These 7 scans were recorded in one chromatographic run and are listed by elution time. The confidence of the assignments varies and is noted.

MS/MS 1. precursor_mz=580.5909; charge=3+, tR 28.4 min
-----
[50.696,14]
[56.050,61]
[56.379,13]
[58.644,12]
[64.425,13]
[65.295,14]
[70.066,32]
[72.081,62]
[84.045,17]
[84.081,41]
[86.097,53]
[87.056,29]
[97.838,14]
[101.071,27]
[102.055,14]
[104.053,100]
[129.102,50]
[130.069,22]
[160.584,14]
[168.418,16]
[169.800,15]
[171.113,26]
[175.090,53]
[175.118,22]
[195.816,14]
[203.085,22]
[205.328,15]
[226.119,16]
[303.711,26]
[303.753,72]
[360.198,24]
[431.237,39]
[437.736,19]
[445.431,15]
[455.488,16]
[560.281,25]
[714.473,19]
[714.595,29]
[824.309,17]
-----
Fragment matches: 84.045 = imm(E-H2O), 84.081 = imm(K-NH3), 86.097 = imm(L/I), 101.071 = imm(Q), 102.055 = imm(E), 104.053 = imm(M), 175.090 = a2, 175.118 = y1, 203.085 = b2, 360.198 = y3, 431.237 = y4, 560.281 = y5
Candidate: MASEM(ox)EKDELEAGQR
Estimated confidence: 85%

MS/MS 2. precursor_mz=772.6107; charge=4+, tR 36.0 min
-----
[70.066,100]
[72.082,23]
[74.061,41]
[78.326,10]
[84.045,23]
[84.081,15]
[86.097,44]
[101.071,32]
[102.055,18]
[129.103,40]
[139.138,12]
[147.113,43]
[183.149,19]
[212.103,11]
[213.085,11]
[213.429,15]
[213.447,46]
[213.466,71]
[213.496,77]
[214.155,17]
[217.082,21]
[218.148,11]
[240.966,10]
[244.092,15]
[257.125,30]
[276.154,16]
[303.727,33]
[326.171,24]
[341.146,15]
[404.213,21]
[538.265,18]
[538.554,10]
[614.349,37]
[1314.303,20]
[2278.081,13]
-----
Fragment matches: 70.066 = imm(P), 74.061 = y1²⁺, 84.045 = imm(E-H2O), 84.081 = imm(K-NH3), 86.097 = imm(L/I), 101.071 = imm(Q), 102.055 = imm(E), 129.103 = y1-H2O, 147.113 = y1, 244.092 = internal DGA, 276.154 = y2, 326.171 = internal PLD, 341.146 = internal PDQ, 404.213 = y3, 614.349 = y5
Candidate: TKENETTNPDQQTSTPLDGATDEPIQEK
Estimated confidence: 60%

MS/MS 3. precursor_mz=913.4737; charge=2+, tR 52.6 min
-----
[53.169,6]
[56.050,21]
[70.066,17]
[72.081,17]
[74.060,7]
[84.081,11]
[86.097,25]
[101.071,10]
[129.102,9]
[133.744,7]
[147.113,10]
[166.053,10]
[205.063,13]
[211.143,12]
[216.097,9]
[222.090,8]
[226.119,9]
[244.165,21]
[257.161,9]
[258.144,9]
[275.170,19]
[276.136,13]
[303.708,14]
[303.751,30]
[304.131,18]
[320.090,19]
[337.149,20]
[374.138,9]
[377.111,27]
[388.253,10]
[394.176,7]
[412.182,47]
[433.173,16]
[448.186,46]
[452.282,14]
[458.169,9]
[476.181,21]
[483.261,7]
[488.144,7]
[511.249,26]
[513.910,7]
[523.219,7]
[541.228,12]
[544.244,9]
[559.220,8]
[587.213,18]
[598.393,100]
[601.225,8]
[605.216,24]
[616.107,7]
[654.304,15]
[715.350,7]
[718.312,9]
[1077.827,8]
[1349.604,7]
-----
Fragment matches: 70.066 = imm(P), 72.081 = imm(V), 84.081 = imm(K-NH3), 86.097 = imm(L/I), 101.071 = imm(Q), 129.102 = y1-H2O, 147.113 = y1, 257.161 = y2-H2O, 258.144 = y2-NH3, 275.170 = y2, 304.131 = internal M(ox)GV, 320.090 = b3, 377.111 = b4, 388.253 = y3, 412.182 = b5-CH4SO, 433.173 = internal M(ox)GVE, 448.186 = a5, 452.282 = internal PLIQ, 458.169 = b5-H2O, 476.181 = b5, 511.249 = internal PAENV, 587.213 = b6-H2O, 598.393 = y5, 605.216 = b6, 654.304 = b7-CH4SO, 718.312 = b7
Candidate: GDM(ox)GVEIPAENVPLIQK
Estimated confidence: 99%

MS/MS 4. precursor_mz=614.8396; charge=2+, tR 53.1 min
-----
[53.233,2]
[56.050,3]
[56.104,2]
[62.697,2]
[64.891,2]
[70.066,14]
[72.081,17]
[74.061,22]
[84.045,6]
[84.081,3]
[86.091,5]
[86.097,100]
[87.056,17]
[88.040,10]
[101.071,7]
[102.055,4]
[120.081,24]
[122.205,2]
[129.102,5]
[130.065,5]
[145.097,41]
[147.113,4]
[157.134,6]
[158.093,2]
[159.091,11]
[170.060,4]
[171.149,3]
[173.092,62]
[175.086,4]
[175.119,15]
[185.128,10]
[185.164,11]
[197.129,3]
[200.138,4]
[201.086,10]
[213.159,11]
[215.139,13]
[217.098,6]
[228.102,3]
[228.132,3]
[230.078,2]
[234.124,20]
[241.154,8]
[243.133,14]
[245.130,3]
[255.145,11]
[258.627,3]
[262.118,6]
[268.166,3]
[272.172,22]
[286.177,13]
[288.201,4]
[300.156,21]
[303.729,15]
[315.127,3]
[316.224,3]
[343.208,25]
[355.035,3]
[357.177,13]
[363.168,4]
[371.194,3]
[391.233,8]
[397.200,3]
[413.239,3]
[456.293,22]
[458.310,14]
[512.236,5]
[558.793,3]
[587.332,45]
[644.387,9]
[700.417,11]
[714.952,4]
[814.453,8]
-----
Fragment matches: 70.066 = imm(P), 74.061 = a1, 84.045 = imm(E-H2O), 86.097 = imm(L/I), 87.056 = imm(N), 102.055 = imm(E), 145.097 = a2, 157.134 = internal AL-CO, 158.093 = y1-NH3, 173.092 = b2, 175.119 = y1, 185.128 = internal AL, 200.138 = internal NI-CO, 215.139 = internal LE-CO, 228.132 = internal NI, 243.133 = internal LE, 245.130 = internal IM, 255.145 = y2-NH3, 268.166 = b3-H2O, 272.172 = y2, 286.177 = b3, 343.208 = y3, 357.177 = internal LEN, 456.293 = y4, 512.236 = b5-NH3, 587.332 = y5, 700.417 = y6, 814.453 = y7
Candidate: TALENIMLAPR
Estimated confidence: 99%

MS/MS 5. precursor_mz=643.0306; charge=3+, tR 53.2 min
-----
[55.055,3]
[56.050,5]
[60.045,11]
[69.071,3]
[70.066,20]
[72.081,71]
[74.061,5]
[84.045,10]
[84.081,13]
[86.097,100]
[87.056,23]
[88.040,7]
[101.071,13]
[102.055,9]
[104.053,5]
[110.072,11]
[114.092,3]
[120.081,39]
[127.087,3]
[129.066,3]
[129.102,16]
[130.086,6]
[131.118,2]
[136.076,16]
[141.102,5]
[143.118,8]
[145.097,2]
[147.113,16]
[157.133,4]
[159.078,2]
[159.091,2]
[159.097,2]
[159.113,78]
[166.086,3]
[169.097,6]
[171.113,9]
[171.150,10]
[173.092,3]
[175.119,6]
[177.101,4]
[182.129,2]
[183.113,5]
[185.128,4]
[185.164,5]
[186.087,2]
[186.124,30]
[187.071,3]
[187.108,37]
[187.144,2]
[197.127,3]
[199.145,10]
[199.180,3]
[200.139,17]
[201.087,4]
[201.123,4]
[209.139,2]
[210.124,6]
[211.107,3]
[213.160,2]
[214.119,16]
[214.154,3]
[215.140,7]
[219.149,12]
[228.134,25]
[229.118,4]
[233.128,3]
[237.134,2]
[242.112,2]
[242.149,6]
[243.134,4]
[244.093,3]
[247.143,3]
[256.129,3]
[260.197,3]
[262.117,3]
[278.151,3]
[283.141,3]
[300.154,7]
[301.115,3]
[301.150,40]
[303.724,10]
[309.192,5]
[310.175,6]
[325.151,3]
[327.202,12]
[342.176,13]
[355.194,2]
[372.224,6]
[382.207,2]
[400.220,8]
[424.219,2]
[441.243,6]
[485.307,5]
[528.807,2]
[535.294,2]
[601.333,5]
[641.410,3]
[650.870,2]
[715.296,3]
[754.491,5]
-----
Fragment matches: 60.045 = a1, 70.066 = imm(P), 72.081 = imm(V), 74.061 = y1²⁺, 84.045 = imm(Q-NH3), 84.081 = imm(K-NH3), 86.097 = imm(L/I), 87.056 = imm(N), 88.040 = imm(D), 101.071 = imm(Q), 120.081 = imm(F), 129.066 = internal GA, 129.102 = y1-H2O, 130.086 = y1-NH3, 147.113 = y1, 159.078 = internal AD-CO, 159.113 = a2, 169.097 = b2-H2O, 171.150 = internal VV-CO, 186.087 = internal GGA, 186.124 = internal VN-CO, 187.071 = internal AD, 187.108 = b2, 199.145 = internal VV, 200.139 = internal VQ-CO, 201.123 = internal DI-CO, 214.119 = internal VN, 214.154 = internal QI-CO, 219.149 = internal VF-CO, 228.134 = internal VQ, 229.118 = internal DI, 242.149 = internal QI, 244.093 = internal GAD, 247.143 = internal VF, 260.197 = y2, 262.117 = internal FGG, 283.141 = b3-H2O, 300.154 = internal ADI, 301.115 = internal GGAD, 301.150 = b3, 327.202 = internal VQV, 342.176 = internal NVQ, 372.224 = a4, 382.207 = b4-H2O, 400.220 = b4, 441.243 = internal VNVQ, 485.307 = y4, 601.333 = y11²⁺, 641.410 = y5, 650.870 = y12²⁺, 754.491 = y6
Candidate: SVNVQVVFGGADIRPQIK
Estimated confidence: 99%

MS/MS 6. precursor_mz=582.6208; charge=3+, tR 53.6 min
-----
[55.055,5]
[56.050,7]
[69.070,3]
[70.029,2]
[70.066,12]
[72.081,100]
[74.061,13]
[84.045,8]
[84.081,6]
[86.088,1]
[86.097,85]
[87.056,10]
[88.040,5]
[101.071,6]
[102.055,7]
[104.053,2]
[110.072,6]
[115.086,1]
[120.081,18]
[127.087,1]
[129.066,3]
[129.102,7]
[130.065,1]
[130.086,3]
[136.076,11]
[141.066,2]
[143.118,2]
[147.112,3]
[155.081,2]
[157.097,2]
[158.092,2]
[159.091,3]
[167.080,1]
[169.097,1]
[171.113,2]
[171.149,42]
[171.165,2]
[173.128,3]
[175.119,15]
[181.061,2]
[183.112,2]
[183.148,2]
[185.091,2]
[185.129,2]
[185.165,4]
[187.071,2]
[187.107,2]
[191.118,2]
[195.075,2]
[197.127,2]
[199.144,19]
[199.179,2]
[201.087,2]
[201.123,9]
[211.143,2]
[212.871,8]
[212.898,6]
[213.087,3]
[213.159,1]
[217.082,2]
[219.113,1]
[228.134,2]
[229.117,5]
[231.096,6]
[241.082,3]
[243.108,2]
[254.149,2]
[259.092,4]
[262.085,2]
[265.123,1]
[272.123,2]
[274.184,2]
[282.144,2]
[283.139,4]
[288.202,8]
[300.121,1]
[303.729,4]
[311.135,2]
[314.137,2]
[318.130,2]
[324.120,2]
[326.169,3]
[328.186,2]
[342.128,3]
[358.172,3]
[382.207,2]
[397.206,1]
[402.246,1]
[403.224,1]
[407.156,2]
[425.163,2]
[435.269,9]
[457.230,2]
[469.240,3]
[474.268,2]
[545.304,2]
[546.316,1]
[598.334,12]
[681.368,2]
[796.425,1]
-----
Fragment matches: 72.081 = imm(V), 74.061 = imm(T), 84.045 = imm(E-H2O), 86.097 = imm(L/I), 87.056 = imm(N), 88.040 = imm(D), 102.055 = imm(E), 104.053 = imm(M), 120.081 = imm(F), 136.076 = imm(Y), 158.092 = y1-NH3, 171.149 = a2, 175.119 = y1, 199.144 = b2, 201.123 = internal VE-CO, 213.087 = internal ET-H2O, 217.082 = internal TD, 228.134 = internal IN, 229.117 = internal VE, 231.096 = internal ET, 241.082 = internal EE-H2O, 259.092 = internal EE, 262.085 = internal NM(ox), 288.202 = y2, 300.121 = internal TTD-H2O, 318.130 = internal TTD, 328.186 = b3, 435.269 = y3, 457.230 = b4, 598.334 = y4, 681.368 = y5-CH4SO
Candidate: VVEETTDINM(ox)YFIR
Estimated confidence: 99%

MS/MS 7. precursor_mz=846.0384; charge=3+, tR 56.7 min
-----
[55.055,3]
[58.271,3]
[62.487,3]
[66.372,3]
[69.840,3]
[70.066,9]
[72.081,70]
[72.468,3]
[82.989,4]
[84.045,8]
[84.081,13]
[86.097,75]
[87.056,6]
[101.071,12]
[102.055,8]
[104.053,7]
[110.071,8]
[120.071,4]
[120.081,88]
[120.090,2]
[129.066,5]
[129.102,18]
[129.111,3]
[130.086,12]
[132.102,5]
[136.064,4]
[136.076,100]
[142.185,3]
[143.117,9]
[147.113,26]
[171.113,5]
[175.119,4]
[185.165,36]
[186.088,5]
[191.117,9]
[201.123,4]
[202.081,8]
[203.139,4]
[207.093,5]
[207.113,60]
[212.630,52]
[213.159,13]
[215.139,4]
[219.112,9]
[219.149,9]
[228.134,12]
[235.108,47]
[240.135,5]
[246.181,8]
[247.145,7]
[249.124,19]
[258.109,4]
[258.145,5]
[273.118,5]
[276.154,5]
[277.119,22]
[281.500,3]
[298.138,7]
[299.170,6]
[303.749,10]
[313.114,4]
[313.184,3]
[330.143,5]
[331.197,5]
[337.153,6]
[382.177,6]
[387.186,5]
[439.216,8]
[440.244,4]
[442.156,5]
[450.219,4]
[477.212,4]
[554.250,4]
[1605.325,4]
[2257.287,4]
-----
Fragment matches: 84.045 = imm(E-H2O), 84.081 = imm(K-NH3), 86.097 = imm(L/I), 87.056 = imm(N), 101.071 = imm(Q), 102.055 = imm(E), 104.053 = imm(M), 110.071 = imm(H), 120.081 = imm(F), 129.102 = y1-H2O, 130.086 = y1-NH3, 136.076 = imm(Y), 147.113 = y1, 191.117 = internal AF-CO, 202.081 = internal SN, 207.113 = a2, 219.112 = internal AF, 235.108 = b2, 249.124 = internal FE-CO, 258.109 = internal QE, 258.145 = y2-H2O, 276.154 = y2, 277.119 = internal FE, 330.143 = internal SNQ, 382.177 = b3, 439.216 = y3, 477.212 = y7²⁺, 554.250 = y4
Candidate: YAFEESNQEMLLQHFDDYEK
Estimated confidence: 90%

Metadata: Taxonomy: Fructobacillus tropaeoli. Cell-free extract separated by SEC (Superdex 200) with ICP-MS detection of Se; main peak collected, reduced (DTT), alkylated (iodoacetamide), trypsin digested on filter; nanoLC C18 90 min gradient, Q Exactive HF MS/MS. Sample details: strain: CRL 2034; material: cell-free extract; medium: MRSf; time: 24 h growth; extract: size-exclusion chromatography selenium peak fraction, trypsin digest. The peptides result from digestion with trypsin. Instrument = Q Exactive HF; fragmentation = HCD.